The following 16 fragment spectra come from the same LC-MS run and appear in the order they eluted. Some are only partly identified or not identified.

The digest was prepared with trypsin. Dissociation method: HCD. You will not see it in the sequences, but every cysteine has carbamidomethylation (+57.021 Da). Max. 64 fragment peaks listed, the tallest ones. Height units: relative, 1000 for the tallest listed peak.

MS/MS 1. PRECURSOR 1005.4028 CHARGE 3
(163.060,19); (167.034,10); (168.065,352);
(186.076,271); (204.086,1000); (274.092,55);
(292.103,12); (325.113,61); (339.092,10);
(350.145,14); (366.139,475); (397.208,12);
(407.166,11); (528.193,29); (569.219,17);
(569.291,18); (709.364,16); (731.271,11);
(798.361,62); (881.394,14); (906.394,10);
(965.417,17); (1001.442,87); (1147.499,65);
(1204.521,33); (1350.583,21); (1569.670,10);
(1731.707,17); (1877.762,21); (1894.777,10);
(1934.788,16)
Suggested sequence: NDTASYK plus an N-glycan near 2216 Da; its composition is open [0.90]
Measured neutral mass: 3013.187 Da
Assignments: 204.086: HexNAc oxonium | 366.139: HexHexNAc oxonium | 168.065: HexNAc-2H2O oxonium | 186.076: HexNAc-H2O oxonium | 1001.442: Y1 | 1147.499: Y1+Fuc | 798.361: Y0 | 1204.521: Y2 | 528.193: Hex2HexNAc oxonium | 1350.583: Y2+Fuc | 569.291: y5 | 397.208: y3

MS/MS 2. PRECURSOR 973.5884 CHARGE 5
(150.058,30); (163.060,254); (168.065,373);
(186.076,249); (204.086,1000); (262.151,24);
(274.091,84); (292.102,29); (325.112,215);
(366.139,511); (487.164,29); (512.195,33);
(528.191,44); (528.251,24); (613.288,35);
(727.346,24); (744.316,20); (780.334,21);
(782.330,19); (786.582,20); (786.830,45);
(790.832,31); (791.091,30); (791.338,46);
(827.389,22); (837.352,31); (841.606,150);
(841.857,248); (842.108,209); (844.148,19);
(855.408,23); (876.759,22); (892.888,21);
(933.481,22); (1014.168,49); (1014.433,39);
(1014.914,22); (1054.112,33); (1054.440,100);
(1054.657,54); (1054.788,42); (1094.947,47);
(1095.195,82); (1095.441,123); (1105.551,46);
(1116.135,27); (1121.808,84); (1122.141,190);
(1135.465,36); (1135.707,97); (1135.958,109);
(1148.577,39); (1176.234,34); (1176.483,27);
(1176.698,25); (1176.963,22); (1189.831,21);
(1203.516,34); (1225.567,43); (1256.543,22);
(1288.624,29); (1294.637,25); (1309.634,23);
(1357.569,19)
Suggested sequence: YVHNHNTYTNNENCSSPSWQAQHESR, glycosylated (about 1703 Da of glycan, composition uncertain), taking the precursor as the M+1 isotope peak [0.90]
Measured neutral mass: 4862.906 Da
Assignments: 204.086: HexNAc oxonium | 366.139: HexHexNAc oxonium | 168.065: HexNAc-2H2O oxonium | 186.076: HexNAc-H2O oxonium | 841.857: Y1^4+ 13C | 842.108: Y1^4+ 13C2 | 1122.141: Y1^3+ 13C | 841.606: Y1^4+ | 1054.440: Y0^3+ 13C | 1121.808: Y1^3+ | 528.191: Hex2HexNAc oxonium | 1225.567: y10 | 613.288: y10^2+ | 1054.112: Y0^3+ | 837.352: y14^2+ | 790.832: Y0^4+ | 727.346: y6 | 262.151: y2 | 528.251: y4 | 855.408: y7 | 780.334: y13^2+ | 744.316: b12^2+

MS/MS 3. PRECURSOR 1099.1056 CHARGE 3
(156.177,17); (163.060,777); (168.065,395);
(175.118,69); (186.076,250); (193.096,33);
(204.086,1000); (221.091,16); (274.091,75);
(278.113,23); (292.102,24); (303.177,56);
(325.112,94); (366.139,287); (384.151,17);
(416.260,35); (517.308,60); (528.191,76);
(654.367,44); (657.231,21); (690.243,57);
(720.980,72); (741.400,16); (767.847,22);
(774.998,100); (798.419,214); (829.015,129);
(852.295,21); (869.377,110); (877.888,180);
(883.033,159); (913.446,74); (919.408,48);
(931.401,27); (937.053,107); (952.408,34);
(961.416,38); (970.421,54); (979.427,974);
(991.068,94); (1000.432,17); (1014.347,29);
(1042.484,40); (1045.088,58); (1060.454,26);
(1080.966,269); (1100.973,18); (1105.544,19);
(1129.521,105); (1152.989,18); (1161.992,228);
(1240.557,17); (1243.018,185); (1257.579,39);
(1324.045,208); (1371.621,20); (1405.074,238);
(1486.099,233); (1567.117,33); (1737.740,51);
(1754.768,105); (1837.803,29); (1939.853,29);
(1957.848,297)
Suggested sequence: GYYNQSEDGSHTLQR, glycosylated (about 1541 Da of glycan, composition uncertain) [0.90]
Measured neutral mass: 3294.295 Da
Assignments: 204.086: HexNAc oxonium | 979.427: Y1^2+ | 168.065: HexNAc-2H2O oxonium | 1957.848: Y1 | 366.139: HexHexNAc oxonium | 1080.966: Y2^2+ | 186.076: HexNAc-H2O oxonium | 1161.992: Y3^2+ | 798.419: y7 | 1324.045: Y5^2+ | 1243.018: Y4^2+ | 877.888: Y0^2+ | 883.033: Y5^3+ | 829.015: Y4^3+ | 1754.768: Y0 | 1129.521: y10 | 774.998: Y3^3+ | 528.191: Hex2HexNAc oxonium | 913.446: y8 | 720.980: Y2^3+ | 175.118: y1 | 517.308: y4 | 303.177: y2 | 654.367: y5 | 1042.484: y9 | 1257.579: y11 | 416.260: y3 | 193.096: a2 | 278.113: YN internal | 767.847: y13^2+ | 1371.621: y12 | 384.151: b3 | 1240.557: y11-NH3 | 221.091: b2 | 741.400: y6

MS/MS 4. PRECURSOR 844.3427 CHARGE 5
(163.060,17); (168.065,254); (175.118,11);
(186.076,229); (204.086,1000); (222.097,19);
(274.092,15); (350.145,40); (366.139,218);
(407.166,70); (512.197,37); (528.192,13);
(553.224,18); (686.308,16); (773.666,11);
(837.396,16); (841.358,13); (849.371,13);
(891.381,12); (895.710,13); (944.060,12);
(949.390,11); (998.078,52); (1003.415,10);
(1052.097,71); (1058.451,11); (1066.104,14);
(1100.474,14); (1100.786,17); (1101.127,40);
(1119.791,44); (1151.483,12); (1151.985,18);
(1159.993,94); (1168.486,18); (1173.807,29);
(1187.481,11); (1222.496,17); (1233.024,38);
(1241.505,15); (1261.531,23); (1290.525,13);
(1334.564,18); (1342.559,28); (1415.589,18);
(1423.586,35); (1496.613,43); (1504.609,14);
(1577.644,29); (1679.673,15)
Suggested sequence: CLQHFYGPNHEHCFNR carrying about 2102 Da of N-glycan of unsettled composition [0.90]
Measured neutral mass: 4216.677 Da
Assignments: 204.086: HexNAc oxonium | 168.065: HexNAc-2H2O oxonium | 186.076: HexNAc-H2O oxonium | 366.139: HexHexNAc oxonium | 1159.993: Y1^2+ | 1233.024: Y1+Fuc^2+ | 512.197: HexHexNAcFuc oxonium | 1423.586: Y4^2+ | 1577.644: y12 | 1342.559: Y3^2+ | 1261.531: Y2^2+ | 1334.564: Y2+Fuc^2+ | 686.308: b5 | 1100.474: b9-NH3 | 1504.609: Y5^2+ | 841.358: Y2^3+ | 849.371: b6 | 528.192: Hex2HexNAc oxonium | 175.118: y1 | 949.390: Y4^3+ | 773.666: Y1^3+ | 1058.451: Y0^2+ | 1003.415: Y5^3+

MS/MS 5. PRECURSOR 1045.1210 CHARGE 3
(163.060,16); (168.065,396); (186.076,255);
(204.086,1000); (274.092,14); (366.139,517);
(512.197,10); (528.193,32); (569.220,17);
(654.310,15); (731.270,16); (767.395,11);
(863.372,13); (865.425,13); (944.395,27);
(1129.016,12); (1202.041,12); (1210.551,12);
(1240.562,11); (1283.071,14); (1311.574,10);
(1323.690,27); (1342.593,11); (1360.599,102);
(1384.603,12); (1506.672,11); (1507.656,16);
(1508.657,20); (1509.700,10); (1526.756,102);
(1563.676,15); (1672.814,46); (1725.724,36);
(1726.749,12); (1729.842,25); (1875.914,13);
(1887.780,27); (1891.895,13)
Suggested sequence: IVN[+1809.6661]ETLYENTK [0.90]
Modifications: an N-glycan of composition HexNAc5Hex4Fuc1 on N3; Formula: C128H209N19O70; Measured neutral mass: 3132.341 Da
Assignments: 204.086: HexNAc oxonium | 366.139: HexHexNAc oxonium | 168.065: HexNAc-2H2O oxonium | 186.076: HexNAc-H2O oxonium | 1526.756: Y1 | 1672.814: Y1+Fuc | 528.193: Hex2HexNAc oxonium | 1323.690: Y0 | 1729.842: Y2 | 654.310: y5 | 1875.914: Y2+Fuc | 1891.895: Y3 | 865.425: Y2^2+ | 767.395: y6 | 512.197: HexHexNAcFuc oxonium

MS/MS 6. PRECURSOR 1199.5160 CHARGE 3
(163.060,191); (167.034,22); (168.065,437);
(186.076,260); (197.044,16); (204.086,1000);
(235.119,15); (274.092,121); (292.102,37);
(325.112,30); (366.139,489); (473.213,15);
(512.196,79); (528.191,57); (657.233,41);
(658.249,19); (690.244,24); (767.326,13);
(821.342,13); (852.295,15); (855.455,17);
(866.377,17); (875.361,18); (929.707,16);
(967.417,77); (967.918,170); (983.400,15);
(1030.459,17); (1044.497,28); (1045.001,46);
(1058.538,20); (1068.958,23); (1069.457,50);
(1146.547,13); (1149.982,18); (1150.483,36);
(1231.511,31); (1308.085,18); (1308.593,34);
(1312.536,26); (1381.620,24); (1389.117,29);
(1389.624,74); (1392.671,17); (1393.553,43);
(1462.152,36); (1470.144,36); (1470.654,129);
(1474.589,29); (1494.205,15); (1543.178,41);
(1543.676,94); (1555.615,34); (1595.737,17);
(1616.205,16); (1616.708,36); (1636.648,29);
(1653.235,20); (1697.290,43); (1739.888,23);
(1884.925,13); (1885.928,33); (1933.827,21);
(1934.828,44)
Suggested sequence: no confident match
Measured neutral mass: 3595.526 Da

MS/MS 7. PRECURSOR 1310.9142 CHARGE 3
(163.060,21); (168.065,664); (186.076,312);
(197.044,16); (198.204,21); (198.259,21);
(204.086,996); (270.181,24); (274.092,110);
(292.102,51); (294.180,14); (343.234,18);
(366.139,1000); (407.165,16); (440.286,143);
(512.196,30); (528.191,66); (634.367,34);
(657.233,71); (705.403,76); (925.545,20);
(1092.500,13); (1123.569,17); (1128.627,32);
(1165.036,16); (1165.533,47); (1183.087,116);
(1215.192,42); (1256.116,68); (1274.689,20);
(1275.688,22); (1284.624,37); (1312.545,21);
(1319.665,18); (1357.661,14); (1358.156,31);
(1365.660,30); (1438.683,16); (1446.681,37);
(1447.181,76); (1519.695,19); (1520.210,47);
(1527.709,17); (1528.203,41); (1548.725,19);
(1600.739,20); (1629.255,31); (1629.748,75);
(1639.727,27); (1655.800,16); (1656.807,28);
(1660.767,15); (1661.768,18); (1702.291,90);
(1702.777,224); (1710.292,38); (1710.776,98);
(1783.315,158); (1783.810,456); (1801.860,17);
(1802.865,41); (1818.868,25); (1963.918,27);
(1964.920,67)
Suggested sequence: VAVVQHAPSESVDNASMPPVK carrying about 1769 Da of N-glycan of unsettled composition [0.90]
Measured neutral mass: 3929.721 Da
Assignments: 366.139: HexHexNAc oxonium | 204.086: HexNAc oxonium | 168.065: HexNAc-2H2O oxonium | 186.076: HexNAc-H2O oxonium | 440.286: y4 | 1183.087: Y1^2+ | 1447.181: Y4^2+ 13C | 705.403: b7 | 1256.116: Y1+Fuc^2+ | 528.191: Hex2HexNAc oxonium | 1528.203: Y5^2+ 13C | 1284.624: Y2^2+ | 1446.681: Y4^2+ | 634.367: b6 | 1358.156: Y2+Fuc^2+ 13C | 512.196: HexHexNAcFuc oxonium | 1365.660: Y3^2+ | 270.181: b3 | 1319.665: b13 | 343.234: y3 | 1801.860: b18-H2O | 1527.709: Y5^2+ | 294.180: PPV internal | 1357.661: Y2+Fuc^2+

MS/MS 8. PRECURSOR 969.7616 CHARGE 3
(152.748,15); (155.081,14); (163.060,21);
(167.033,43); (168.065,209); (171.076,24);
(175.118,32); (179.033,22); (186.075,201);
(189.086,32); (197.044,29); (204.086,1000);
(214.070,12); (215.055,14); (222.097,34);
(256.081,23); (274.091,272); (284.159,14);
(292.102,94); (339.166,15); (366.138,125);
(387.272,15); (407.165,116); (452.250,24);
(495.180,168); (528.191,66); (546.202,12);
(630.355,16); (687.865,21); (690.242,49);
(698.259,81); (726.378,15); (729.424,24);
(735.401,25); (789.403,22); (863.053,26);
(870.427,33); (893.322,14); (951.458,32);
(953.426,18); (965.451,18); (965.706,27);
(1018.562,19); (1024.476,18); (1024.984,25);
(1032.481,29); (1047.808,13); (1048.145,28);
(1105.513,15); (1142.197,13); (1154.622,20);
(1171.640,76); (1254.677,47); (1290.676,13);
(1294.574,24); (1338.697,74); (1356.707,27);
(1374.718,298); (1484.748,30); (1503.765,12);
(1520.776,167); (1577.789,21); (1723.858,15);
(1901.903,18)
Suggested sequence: N[+1735.6293]NTIVNELVR [0.90]
Modifications: an N-glycan of composition HexNAc4Hex3Fuc1NeuAc1 on N1; Formula: C116H195N21O64; Measured neutral mass: 2906.263 Da
Assignments: 204.086: HexNAc oxonium | 1374.718: Y1 | 274.091: NeuAc-H2O oxonium | 168.065: HexNAc-2H2O oxonium | 186.075: HexNAc-H2O oxonium | 1520.776: Y1+Fuc | 366.138: HexHexNAc oxonium | 292.102: NeuAc oxonium | 1171.640: Y0 | 528.191: Hex2HexNAc oxonium | 870.427: Y3^2+ | 175.118: y1 | 951.458: Y4^2+ | 1032.481: Y5^2+ | 729.424: y6 | 789.403: Y2^2+ | 687.865: Y1^2+ | 1577.789: Y2 | 1901.903: Y4 | 630.355: y5 | 387.272: y3 | 1723.858: Y2+Fuc

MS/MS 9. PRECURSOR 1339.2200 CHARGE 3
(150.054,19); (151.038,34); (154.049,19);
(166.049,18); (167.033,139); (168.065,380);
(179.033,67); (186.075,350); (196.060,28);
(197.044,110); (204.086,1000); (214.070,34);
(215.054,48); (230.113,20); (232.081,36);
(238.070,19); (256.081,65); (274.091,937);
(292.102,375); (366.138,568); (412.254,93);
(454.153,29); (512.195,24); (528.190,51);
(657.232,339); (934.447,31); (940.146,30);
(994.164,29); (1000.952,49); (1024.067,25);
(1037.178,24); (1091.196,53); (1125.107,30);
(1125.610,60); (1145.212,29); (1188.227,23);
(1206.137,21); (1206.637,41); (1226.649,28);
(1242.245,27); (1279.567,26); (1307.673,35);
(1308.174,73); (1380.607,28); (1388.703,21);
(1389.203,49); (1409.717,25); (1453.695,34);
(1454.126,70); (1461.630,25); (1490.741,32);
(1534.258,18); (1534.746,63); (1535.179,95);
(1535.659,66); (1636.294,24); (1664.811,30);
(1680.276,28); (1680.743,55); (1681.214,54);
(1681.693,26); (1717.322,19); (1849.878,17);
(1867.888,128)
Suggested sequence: unknown
Measured neutral mass: 4014.638 Da

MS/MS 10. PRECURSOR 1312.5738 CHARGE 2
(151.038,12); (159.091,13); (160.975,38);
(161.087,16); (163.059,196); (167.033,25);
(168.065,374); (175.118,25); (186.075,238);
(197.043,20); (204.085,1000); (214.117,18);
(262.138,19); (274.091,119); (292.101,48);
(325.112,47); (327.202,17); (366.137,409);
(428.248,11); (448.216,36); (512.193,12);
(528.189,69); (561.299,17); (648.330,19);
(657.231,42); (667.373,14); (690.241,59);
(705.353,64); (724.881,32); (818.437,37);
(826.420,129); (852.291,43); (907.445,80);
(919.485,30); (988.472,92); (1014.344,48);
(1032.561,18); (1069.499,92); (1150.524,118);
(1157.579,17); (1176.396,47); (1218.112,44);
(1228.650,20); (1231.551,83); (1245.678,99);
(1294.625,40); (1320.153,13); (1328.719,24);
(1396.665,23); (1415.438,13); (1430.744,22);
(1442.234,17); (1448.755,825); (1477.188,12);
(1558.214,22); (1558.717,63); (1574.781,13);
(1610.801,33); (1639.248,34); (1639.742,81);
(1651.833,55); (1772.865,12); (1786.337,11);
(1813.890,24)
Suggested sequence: VNLTLGSIWDK, glycosylated (about 1378 Da of glycan, composition uncertain) [0.90]
Measured neutral mass: 2623.133 Da
Assignments: 204.085: HexNAc oxonium | 1448.755: Y1 | 366.137: HexHexNAc oxonium | 168.065: HexNAc-2H2O oxonium | 186.075: HexNAc-H2O oxonium | 826.420: Y2^2+ | 1245.678: Y0 | 1069.499: Y5^2+ | 988.472: Y4^2+ | 907.445: Y3^2+ | 528.189: Hex2HexNAc oxonium | 705.353: y6 | 1651.833: Y2 | 818.437: y7 | 448.216: y3 | 724.881: Y1^2+ | 919.485: y8 | 1813.890: Y3 | 648.330: y5 | 262.138: y2 | 1032.561: y9 | 214.117: b2 | 561.299: y4 | 327.202: b3 | 667.373: b7-H2O | 159.091: W immonium | 428.248: b4

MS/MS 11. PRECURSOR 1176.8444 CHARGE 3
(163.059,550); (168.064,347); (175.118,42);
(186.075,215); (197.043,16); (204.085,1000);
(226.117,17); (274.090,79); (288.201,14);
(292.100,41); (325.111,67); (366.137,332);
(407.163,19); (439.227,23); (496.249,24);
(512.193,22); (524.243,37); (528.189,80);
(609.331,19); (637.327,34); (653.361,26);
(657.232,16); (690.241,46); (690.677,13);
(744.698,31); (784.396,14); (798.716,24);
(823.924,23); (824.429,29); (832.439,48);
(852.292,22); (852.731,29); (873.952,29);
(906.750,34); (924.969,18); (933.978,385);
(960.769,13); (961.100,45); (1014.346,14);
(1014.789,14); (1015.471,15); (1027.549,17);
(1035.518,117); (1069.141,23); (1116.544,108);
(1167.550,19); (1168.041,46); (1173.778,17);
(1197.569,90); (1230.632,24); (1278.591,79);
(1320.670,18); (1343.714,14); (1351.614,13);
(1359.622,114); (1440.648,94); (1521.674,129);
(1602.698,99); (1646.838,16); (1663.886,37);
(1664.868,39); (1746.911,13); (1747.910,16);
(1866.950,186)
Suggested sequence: SGIEHLFNLTLTYR with an N-glycan of about 1865 Da, composition not settled [0.90]
Measured neutral mass: 3527.511 Da
Assignments: 204.085: HexNAc oxonium | 933.978: Y1^2+ | 168.064: HexNAc-2H2O oxonium | 366.137: HexHexNAc oxonium | 186.075: HexNAc-H2O oxonium | 1866.950: Y1 | 1035.518: Y2^2+ | 1116.544: Y3^2+ | 1197.569: Y4^2+ | 528.189: Hex2HexNAc oxonium | 1278.591: Y5^2+ | 832.439: Y0^2+ | 175.118: y1 | 524.243: b5 | 637.327: b6 | 744.698: Y3^3+ | 852.731: Y5^3+ | 653.361: y5 | 798.716: Y4^3+ | 496.249: a5 | 439.227: y3 | 609.331: a6 | 1027.549: y8 | 784.396: b7 | 690.677: Y2^3+

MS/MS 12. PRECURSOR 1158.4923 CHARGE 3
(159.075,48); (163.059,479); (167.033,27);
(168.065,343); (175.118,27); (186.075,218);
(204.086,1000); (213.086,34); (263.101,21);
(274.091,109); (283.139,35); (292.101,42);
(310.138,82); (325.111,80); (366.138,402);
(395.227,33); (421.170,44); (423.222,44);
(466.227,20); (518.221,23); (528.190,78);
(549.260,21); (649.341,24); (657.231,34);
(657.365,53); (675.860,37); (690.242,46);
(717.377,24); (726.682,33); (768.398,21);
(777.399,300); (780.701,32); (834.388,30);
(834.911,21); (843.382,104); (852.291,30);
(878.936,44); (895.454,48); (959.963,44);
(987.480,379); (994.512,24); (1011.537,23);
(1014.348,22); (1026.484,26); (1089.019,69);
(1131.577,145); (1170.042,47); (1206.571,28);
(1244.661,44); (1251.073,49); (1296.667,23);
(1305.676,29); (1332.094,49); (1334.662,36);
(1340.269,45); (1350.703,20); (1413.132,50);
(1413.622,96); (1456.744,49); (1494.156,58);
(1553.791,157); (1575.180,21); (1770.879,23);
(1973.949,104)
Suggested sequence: SAFDPPDIPVCLLGNR carrying about 1703 Da of N-glycan of unsettled composition [0.90]
Measured neutral mass: 3472.455 Da
Assignments: 204.086: HexNAc oxonium | 366.138: HexHexNAc oxonium | 987.480: Y1^2+ | 168.065: HexNAc-2H2O oxonium | 186.075: HexNAc-H2O oxonium | 843.382: b8 | 1973.949: Y1 | 310.138: DPP internal | 528.190: Hex2HexNAc oxonium | 1089.019: Y2^2+ | 1332.094: Y5^2+ | 1251.073: Y4^2+ | 159.075: b2 | 1170.042: Y3^2+ | 421.170: b4 | 423.222: PPDI internal | 675.860: y12^2+ | 213.086: DP internal | 834.388: Y4^3+ | 175.118: y1 | 518.221: b5 | 1770.879: Y0 | 263.101: FD internal | 1350.703: y12

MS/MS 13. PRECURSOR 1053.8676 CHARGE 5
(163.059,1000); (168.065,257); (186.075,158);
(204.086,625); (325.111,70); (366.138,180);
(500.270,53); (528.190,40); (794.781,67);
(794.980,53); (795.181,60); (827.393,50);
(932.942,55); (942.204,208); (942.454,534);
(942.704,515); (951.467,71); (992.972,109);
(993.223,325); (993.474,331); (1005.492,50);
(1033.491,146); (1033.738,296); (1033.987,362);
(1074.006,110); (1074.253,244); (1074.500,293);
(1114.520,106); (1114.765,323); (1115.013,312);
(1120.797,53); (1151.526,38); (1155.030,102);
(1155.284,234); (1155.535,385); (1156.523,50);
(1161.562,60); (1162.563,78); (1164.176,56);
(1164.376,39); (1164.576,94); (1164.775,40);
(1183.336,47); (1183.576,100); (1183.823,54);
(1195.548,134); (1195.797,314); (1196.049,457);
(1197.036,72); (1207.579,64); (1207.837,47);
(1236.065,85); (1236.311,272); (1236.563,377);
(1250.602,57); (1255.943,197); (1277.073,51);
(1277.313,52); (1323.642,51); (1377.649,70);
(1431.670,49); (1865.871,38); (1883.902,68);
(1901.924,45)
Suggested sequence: none found
Measured neutral mass: 5264.302 Da

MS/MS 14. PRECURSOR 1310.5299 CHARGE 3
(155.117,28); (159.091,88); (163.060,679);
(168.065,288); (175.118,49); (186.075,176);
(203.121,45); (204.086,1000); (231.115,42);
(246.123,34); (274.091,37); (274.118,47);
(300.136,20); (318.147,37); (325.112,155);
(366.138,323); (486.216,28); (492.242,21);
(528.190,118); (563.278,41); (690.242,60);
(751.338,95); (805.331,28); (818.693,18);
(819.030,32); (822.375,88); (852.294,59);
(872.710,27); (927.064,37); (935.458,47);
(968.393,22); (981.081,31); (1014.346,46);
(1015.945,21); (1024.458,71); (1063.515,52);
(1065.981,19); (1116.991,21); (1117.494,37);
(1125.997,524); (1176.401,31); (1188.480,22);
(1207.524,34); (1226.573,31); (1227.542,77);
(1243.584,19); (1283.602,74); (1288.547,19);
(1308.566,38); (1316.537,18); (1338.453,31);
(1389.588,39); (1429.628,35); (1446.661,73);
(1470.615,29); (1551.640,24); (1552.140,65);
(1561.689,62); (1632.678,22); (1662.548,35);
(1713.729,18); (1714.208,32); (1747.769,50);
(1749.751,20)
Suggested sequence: VMSWWDYGYQIAGMANR with an N-glycan of about 1882 Da, composition not settled [0.90]
Measured neutral mass: 3928.568 Da
Assignments: 204.086: HexNAc oxonium | 1125.997: Y1^2+ | 366.138: HexHexNAc oxonium | 168.065: HexNAc-2H2O oxonium | 186.075: HexNAc-H2O oxonium | 528.190: Hex2HexNAc oxonium | 159.091: W immonium | 1227.542: Y2^2+ | 1024.458: Y0^2+ | 175.118: y1 | 274.118: SW internal | 203.121: a2 | 231.115: b2 | 1389.588: Y4^2+ | 1308.566: Y3^2+ | 318.147: b3 | 274.091: NeuAc-H2O oxonium | 1429.628: b11 | 246.123: y4^2+ | 819.030: Y2^3+ 13C | 1470.615: Y5^2+ | 486.216: b4-H2O | 805.331: b6 | 872.710: Y3^3+ | 1188.480: b9 | 968.393: b7 | 300.136: b3-H2O | 1288.547: a10 | 1243.584: y11 | 1713.729: y14-NH3 | 818.693: Y2^3+ | 1316.537: b10

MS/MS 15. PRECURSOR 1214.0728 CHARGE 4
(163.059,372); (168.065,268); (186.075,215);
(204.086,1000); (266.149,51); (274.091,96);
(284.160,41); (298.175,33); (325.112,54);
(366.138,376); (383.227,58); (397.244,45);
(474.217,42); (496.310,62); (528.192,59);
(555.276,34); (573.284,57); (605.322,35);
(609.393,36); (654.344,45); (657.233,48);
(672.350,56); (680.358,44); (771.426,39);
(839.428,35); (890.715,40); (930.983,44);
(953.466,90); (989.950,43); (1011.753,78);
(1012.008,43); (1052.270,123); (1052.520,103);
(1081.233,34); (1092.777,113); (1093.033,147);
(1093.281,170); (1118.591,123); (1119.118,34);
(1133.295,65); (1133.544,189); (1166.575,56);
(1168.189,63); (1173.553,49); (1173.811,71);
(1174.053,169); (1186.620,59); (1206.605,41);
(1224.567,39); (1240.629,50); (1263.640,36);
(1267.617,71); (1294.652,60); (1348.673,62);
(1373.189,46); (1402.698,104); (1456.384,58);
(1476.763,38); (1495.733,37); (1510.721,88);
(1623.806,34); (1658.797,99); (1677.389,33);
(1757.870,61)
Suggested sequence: unidentified
Measured neutral mass: 4852.262 Da

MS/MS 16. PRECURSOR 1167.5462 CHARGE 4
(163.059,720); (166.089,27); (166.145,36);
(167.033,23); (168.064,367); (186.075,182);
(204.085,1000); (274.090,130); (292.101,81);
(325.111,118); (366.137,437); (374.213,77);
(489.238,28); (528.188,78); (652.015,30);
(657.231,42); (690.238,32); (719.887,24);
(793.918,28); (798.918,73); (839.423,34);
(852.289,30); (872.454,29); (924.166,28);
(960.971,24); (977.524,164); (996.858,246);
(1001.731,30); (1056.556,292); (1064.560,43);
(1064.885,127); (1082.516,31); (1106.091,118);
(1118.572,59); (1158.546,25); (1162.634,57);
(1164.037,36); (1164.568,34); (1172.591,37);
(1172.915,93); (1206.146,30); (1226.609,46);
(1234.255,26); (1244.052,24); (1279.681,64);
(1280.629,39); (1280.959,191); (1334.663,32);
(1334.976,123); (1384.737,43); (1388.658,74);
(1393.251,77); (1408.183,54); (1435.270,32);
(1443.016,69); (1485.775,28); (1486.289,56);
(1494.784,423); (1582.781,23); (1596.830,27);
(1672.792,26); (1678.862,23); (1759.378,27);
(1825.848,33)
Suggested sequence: LNFSLVGTPLSAFGNLRPVLAEDAQR plus an N-glycan near 1882 Da; its composition is open [0.90]
Measured neutral mass: 4666.156 Da
Assignments: 204.085: HexNAc oxonium | 366.137: HexHexNAc oxonium | 1494.784: Y1^2+ | 168.064: HexNAc-2H2O oxonium | 1056.556: y20^2+ | 996.858: Y1^3+ | 186.075: HexNAc-H2O oxonium | 977.524: y18^2+ | 274.090: NeuAc-H2O oxonium | 1064.885: Y2^3+ 13C | 1106.091: y21^2+ | 1172.915: Y4^3+ 13C | 292.101: NeuAc oxonium | 528.188: Hex2HexNAc oxonium | 374.213: y3 | 1393.251: Y0^2+ | 1279.681: y24^2+ | 1118.572: Y3^3+ | 1162.634: y22^2+ | 1226.609: Y5^3+ | 1064.560: Y2^3+ | 657.231: HexHexNAcNeuAc oxonium | 1172.591: Y4^3+ | 1206.146: y23^2+ | 652.015: y18^3+ | 872.454: y16^2+ | 489.238: y4 | 719.887: y13^2+